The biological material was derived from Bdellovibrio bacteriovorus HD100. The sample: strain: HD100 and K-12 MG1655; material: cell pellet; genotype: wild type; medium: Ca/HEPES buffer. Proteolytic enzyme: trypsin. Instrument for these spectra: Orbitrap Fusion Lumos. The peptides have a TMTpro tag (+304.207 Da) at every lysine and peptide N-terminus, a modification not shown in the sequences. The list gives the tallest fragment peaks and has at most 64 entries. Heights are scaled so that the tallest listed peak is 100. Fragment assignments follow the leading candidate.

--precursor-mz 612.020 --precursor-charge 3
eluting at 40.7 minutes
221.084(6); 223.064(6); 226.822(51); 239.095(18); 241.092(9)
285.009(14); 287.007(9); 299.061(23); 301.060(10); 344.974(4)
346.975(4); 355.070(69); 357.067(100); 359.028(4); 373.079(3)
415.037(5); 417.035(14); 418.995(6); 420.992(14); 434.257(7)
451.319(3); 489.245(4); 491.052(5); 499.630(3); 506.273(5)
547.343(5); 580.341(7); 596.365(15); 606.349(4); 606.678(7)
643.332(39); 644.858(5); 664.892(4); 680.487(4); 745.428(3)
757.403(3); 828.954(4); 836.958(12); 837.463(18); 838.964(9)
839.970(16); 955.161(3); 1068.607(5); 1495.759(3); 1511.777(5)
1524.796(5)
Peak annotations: 506.273 -> y4+ | 643.332 -> y5+ | 434.257 -> b1+ | 547.343 -> b2+ | 596.365 -> b5++ | 664.892 -> b6++ | 489.245 -> y4-NH3+ | 606.349 -> p-NH3+++ | 606.678 -> p-NH3+++ M+1
Assignment: EIPKDHPAYR
Est. probability: 90%
Modified residues: only the fixed ones
Formula: C71[13C]14H134N18[15N]4O22
Monoisotopic mass: 1833.0394 Da
Share of listed intensity explained: 16%
Cleavages seen: 4 of 9
From protein: Uncharacterized protein (Bd3599, Q6MHF0)